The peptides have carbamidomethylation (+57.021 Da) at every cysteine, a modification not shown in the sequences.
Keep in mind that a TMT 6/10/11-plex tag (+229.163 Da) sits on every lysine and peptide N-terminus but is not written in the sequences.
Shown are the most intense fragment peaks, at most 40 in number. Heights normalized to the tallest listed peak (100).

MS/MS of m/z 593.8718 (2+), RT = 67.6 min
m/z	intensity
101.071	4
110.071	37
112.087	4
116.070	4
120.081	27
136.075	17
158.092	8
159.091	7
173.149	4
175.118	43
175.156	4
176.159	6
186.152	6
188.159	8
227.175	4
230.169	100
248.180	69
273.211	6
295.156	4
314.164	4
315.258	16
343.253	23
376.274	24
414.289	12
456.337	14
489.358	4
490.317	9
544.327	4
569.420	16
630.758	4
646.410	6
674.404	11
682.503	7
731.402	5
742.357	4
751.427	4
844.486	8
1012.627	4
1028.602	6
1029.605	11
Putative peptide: ILLLSQDR
Match probability: 99%
Monoisotopic mass: 1185.7284 Da | Intensity explained: 45% | Bonds covered: 5 of 7 | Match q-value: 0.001 | Order not fixed by the main ion series: S5-D7
Matched peaks:
101.071	4	immonium Q
110.071	37	?
112.087	4	immonium R-NH3
116.070	4	?
120.081	27	?
136.075	17	?
158.092	8	y1-NH3+
159.091	7	?
173.149	4	?
175.118	43	y1+
175.156	4	?
176.159	6	?
186.152	6	?
188.159	8	?
227.175	4	?
230.169	100	cleaved tag
248.180	69	?
273.211	6	?
295.156	4	?
314.164	4	?
315.258	16	a1+
343.253	23	b1+
376.274	24	?
414.289	12	?
456.337	14	b2+
489.358	4	?
490.317	9	?
544.327	4	?
569.420	16	b3+
630.758	4	?
646.410	6	?
674.404	11	?
682.503	7	b4+
731.402	5	y6+
742.357	4	?
751.427	4	?
844.486	8	y7+
1012.627	4	b7+
1028.602	6	?
1029.605	11	?

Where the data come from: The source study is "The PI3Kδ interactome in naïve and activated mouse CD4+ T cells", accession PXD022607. Derived from Mus musculus. Experimental condition: material: CD4+ T cell blasts; extract: streptavidin affinity purification; mixed: p110δ-AviTag vs control pull-down, unstimulated vs TCR-stimulated. The proteins were cleaved with trypsin. MS instrument: Q Exactive Plus | fragmentation: HCD.